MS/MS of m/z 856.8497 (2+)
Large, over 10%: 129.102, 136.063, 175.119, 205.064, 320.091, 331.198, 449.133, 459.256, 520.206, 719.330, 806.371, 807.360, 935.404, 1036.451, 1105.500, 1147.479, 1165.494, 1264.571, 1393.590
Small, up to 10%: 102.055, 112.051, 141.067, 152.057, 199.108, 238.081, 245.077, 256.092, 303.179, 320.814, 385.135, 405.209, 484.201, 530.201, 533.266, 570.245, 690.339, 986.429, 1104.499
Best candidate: M[Oxidation]GDEVETESGEQTER
Confidence: 0.99
Elemental formula: C65H105N19O33S | Calculated mass: 1711.6843 Da | Error: +0.3 ppm | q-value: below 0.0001 | Measured neutral mass: 1711.685 Da
Interpreted peaks:
* 175.119 = y1
* 405.209 = y3
* 533.266 = y4
* 719.330 = y6
* 935.404 = y8
* 1036.451 = y9
* 1165.494 = y10
* 1264.571 = y11
* 205.064 = b2
* 320.091 = b3
* 449.133 = b4
* 1147.479 = y10-H2O
* 141.067 = b2-CH4SO
* 256.092 = b3-CH4SO
* 385.135 = b4-CH4SO
* 484.201 = b5-CH4SO
* 245.077 = DE internal
* 102.055 = imm(E)

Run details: Sampled organism(s): Drosophila melanogaster. The peptides result from digestion with trypsin. Acquired on Q Exactive with HCD.